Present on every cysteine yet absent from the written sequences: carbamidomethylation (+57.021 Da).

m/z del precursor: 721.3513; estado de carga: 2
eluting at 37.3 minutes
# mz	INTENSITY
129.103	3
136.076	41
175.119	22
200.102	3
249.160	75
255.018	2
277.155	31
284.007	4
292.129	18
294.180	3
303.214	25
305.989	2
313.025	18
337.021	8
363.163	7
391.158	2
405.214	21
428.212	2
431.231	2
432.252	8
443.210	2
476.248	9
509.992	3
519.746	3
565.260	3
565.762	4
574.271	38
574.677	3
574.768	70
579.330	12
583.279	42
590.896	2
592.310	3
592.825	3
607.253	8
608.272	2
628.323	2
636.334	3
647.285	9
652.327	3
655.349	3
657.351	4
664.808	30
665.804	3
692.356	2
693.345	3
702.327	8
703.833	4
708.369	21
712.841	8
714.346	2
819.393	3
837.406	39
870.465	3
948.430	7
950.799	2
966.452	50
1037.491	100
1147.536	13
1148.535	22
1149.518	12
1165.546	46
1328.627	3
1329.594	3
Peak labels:
m/z 175.119: y1 +R
m/z 303.214: y2 +K
m/z 432.252: y3 +E
m/z 579.330: y4 +F
m/z 708.369: y5 +E
m/z 837.406: y6 +E
m/z 966.452: y7 +E
m/z 1037.491: y8 +A
m/z 1165.546: y9 +Q
m/z 583.279: y9^2+
m/z 1328.627: y10 +Y
m/z 664.808: y10^2+
m/z 277.155: b2 +LY
m/z 405.214: b3 +Q
m/z 476.248: b4 +A
m/z 819.393: y6-H2O
m/z 948.430: y7-H2O
m/z 1147.536: y9-H2O
m/z 1148.535: y9-NH3
m/z 574.271: y9-H2O^2+
m/z 574.768: y9-NH3^2+
m/z 249.160: a2
m/z 712.841: precursor-NH3^2+
m/z 200.102: int(QA)
m/z 292.129: int(YQ)
m/z 363.163: int(YQA)
m/z 136.076: immonium Y
Likeliest peptide: LYQAEEEFEKR
How sure: very strong, 99%
Runners-up: none
PTMs: none
Molecular formula: C64H96N16O22
Precursor error: -0.3 ppm
Order not shown by the fragments: none

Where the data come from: The origin of the sample is Homo sapiens. The method of fragmentation was HCD.